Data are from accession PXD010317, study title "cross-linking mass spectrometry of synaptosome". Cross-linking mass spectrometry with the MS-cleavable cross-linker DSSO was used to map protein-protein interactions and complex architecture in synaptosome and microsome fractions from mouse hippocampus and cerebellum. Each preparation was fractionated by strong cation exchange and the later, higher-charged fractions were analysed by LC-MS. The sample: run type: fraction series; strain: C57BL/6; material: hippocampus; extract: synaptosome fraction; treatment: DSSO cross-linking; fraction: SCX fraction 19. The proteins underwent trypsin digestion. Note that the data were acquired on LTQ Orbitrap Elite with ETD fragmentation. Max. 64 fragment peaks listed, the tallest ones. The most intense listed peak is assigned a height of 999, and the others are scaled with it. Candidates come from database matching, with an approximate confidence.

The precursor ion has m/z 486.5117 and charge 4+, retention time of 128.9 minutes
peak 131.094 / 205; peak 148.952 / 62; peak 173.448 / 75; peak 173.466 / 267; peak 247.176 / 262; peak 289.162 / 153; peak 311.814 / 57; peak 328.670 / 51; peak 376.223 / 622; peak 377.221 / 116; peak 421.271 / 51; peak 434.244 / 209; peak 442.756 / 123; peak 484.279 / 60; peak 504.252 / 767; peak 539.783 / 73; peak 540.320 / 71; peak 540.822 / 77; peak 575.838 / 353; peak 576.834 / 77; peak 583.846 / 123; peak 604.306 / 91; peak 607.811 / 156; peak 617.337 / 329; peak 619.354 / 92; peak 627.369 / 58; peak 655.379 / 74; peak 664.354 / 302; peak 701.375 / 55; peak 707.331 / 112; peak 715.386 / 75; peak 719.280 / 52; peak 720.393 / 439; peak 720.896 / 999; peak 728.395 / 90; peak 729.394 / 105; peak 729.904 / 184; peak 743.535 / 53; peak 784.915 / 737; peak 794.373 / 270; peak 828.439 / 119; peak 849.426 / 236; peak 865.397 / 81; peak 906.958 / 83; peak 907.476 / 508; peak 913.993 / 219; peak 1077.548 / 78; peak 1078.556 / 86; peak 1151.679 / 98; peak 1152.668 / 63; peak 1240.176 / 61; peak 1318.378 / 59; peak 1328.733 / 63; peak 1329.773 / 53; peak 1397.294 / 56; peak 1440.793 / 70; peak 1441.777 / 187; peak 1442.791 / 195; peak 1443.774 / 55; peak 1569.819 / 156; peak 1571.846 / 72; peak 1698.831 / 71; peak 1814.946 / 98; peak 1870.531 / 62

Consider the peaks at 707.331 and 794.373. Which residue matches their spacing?
The distance between the peaks is 87.042, which fits the residue mass of serine (S), 87.032.

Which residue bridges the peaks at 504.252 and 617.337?
Subtraction gives 113.085, which matches the residue mass of leucine or isoleucine (L/I) (113.084).

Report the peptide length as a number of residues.
18 residues.

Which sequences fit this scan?
TKEEMASALVHILQSTGK
Confidence: 99%

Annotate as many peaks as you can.
720.896: c13++
504.252: z5
376.223: c3
907.476: c17++
720.393: z14++
575.838: z11++
617.337: z6
664.354: c12++
794.373: c7
247.176: c2
849.426: z16++
434.244: z8++
131.094: z1
1569.819: z15+H
607.811: c11++
289.162: z3
828.439: c15++
707.331: c6
1151.679: z11+H
619.354: z12++
1078.556: c10 iso1
865.397: c8
1077.548: c10
540.822: z10++ iso1
540.320: z10++
1440.793: c13

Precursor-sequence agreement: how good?
The calculated m/z comes out at 486.5121, for an error of -0.9 ppm.

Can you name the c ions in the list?
c2, c3, c6, c7, c8, c10, c11, c12, c13, c15 and c17.

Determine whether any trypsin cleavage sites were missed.
Uncut after K2; total 1.

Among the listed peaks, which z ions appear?
z1, z3, z5, z6, z8, z10, z11, z12, z14 and z16.